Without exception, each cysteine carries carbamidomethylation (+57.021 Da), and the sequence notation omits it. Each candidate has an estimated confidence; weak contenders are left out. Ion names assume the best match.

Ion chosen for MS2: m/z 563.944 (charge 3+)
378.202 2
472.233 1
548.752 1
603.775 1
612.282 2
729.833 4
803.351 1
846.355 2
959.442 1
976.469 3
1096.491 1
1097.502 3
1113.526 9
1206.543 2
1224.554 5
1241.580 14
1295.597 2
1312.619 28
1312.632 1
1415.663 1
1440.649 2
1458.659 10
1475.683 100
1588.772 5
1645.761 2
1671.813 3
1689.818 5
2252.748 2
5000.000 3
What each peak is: y7 (976.47), y8 (1113.53), y9 (1241.58), y10 (1312.62), y11 (1475.68), y12 (1588.77), b3 (378.20), y6-NH3 (846.36), y7-NH3 (959.44), y8-NH3 (1096.49), y8-NH3^2 (548.75), y9-NH3 (1224.55), y9-H2O^2 (612.28), y10-NH3 (1295.60), y11-NH3 (1458.66), y11-NH3^2 (729.83), precursor (1689.82)
Ranked matches:
* TIYAQHLNEECRR 0.99
Formula: C70H112N24O23S
Theoretical neutral mass: 1688.8053 Da
Share of listed intensity explained: 90%
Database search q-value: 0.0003
Neutral mass: 1688.810 Da

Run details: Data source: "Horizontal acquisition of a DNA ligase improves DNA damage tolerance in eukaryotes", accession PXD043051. The sample originates from Adineta vaga. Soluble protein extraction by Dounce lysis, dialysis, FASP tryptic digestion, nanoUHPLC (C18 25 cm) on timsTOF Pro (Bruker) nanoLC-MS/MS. The protease used was trypsin. Instrument for these spectra: timsTOF Pro.